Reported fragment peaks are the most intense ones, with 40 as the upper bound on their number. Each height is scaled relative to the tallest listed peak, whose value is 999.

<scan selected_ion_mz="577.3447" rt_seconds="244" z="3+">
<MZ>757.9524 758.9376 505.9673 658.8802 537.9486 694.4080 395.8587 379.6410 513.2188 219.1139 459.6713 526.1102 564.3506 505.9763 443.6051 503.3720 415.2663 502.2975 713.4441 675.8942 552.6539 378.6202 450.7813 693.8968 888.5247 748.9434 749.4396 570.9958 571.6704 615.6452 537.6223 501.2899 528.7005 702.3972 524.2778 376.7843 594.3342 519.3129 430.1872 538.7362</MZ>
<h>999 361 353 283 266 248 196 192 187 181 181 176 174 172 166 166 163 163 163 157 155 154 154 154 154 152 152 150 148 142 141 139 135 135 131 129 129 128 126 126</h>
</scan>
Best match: SKKAGATAKGKVGGRWK
Est. probability: 90%
Modifications: none | Elemental formula: C76H132N26O20 | Protein match: Troponin T, fast skeletal muscle (Tnnt3, Q9QZ47) | Position in protein: 256-272 | Protein's organism: Mus musculus | Precursor neutral mass: 1729.012 Da | Residues whose order the peaks leave open: S1-K2, G5-K11, G13-K17
Ion assignments: 702.3972 is y6, 693.8968 is y14 2+, 757.9524 is y15 2+, 415.2663 is b4, 564.3506 is b12 2+, 748.9434 is y15-H2O 2+, 749.4396 is y15-NH3 2+, 571.6704 is prec-NH3 3+

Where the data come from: The biological source of the sample is Mus musculus. Experimental condition: material: muscle; extract: endogenous peptide extract. Was there a digestion step? No, the peptides were measured without protease treatment. MS/MS acquired on timsTOF HT.